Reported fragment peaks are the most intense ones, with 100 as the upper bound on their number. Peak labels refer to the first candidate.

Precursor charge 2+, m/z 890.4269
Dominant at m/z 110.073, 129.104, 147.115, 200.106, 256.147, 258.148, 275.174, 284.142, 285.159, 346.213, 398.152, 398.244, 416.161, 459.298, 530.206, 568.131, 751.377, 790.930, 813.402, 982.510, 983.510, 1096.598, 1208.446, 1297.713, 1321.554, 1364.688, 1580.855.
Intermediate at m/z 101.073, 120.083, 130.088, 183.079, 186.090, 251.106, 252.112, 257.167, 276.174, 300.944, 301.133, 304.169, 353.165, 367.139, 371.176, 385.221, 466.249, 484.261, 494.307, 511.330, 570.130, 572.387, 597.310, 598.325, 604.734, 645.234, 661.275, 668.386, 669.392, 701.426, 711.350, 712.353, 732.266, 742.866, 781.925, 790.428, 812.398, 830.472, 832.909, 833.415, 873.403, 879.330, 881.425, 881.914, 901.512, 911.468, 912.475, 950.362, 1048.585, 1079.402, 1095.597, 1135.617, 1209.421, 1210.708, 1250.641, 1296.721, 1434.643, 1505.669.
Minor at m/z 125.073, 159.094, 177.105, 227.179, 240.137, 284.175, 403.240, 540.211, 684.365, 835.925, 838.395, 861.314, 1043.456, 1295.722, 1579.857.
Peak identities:
147.12: y1
275.17: y2
346.21: y3
459.30: y4
572.39: y5
701.43: y6
830.47: y7
901.51: y8
1048.59: y9
1135.62: y10
1250.64: y11
1364.69: y12
751.38: y13 2+
832.91: y14 2+
416.16: b3
530.21: b4
645.23: b5
732.27: b6
879.33: b7
540.21: b9 2+
604.73: b10 2+
1321.55: b11
661.28: b11 2+
1434.64: b12
1505.67: b13
129.10: y1-H2O
130.09: y1-NH3
258.15: y2-NH3
742.87: y13-NH3 2+
398.15: b3-H2O
251.11: a2
881.43: precursor-H2O 2+
881.91: precursor-NH3 2+
200.11: AQ internal
227.18: LL internal
252.11: HN internal
301.13: YH internal
367.14: HND internal
101.07: immonium Q
110.07: immonium H
120.08: immonium F
833.42: y14 2+ isotope
Best match: DYHNDSFAEELLAQK
Estimated confidence: high, 99%
Lower-ranked matches: none in contention
Molecular formula: C78H114N20O28; Calculated monoisotopic mass: 1778.8111 Da; Share of listed intensity explained: 50%; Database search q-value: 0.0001; Source protein: Competence protein ComE (KII88_02805, A0AB35FYP2); Residues: 120-134; Residues the ladder does not order: none

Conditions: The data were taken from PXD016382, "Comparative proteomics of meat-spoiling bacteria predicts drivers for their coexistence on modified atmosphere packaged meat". Experimental condition: material: bacterial cells; medium: meat simulation medium; time: exponential growth phase. Digestion protease: trypsin. The spectra come from Q Exactive HF-X, and fragmentation was by HCD.